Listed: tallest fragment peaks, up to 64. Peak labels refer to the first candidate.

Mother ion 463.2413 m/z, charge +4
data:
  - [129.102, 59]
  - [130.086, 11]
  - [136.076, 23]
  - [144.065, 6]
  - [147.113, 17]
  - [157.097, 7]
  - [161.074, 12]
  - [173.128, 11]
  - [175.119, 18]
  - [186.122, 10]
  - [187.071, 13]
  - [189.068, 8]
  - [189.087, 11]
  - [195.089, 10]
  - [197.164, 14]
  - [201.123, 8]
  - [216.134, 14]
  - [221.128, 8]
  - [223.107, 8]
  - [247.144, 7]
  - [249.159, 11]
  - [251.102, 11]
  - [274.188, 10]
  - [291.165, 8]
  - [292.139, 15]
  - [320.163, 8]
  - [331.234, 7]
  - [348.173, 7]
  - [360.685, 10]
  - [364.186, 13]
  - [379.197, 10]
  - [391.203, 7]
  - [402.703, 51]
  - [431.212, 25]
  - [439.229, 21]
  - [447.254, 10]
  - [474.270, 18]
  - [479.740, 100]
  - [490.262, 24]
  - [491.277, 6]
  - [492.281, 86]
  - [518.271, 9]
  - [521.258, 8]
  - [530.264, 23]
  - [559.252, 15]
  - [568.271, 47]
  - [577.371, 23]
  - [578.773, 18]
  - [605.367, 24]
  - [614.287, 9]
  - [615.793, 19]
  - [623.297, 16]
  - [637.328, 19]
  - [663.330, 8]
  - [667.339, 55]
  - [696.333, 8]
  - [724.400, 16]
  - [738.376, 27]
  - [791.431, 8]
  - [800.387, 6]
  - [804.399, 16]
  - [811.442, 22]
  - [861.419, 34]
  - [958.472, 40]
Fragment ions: y1 175.119, y3 439.229, y4 568.271, y5 667.339, y6 804.399, y6^2 402.703, y7 861.419, y7^2 431.212, y8 958.472, y8^2 479.740, y8^3 320.163, y9^2 530.264, y11^2 623.297, b2 216.134, b3 379.197, b4 492.281, b5 605.367, b7 791.431, y9-H2O^2 521.258, y10-H2O^2 578.773, y11-H2O^2 614.287, b4-H2O 474.270, a5 577.371, int. AD 187.071, int. GH 195.089, int. SY-CO 223.107, int. SY 251.102, int. PGH 292.139, int. SYI 364.186, immonium Y 136.076
Sequences that fit:
1) KSYIIADTPGHVEYTR: near certain, 99%
Mods: none | Monoisotopic mass: 1848.9370 Da | Precursor mass error: -0.5 ppm

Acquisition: The sample analysed here came from Maribacter sp. MAR_2009_72. Sample conditions: strain: MAR_2009_72 (DSM 29384); material: cells; medium: HaHa_100V with 0.3 g/L casamino acids; treatment: galactose; dose: 2 g/L; time: harvest at OD600 0.25. Proteolytic enzyme: trypsin. Peptides were fragmented with HCD and the spectra were recorded on Q Exactive HF.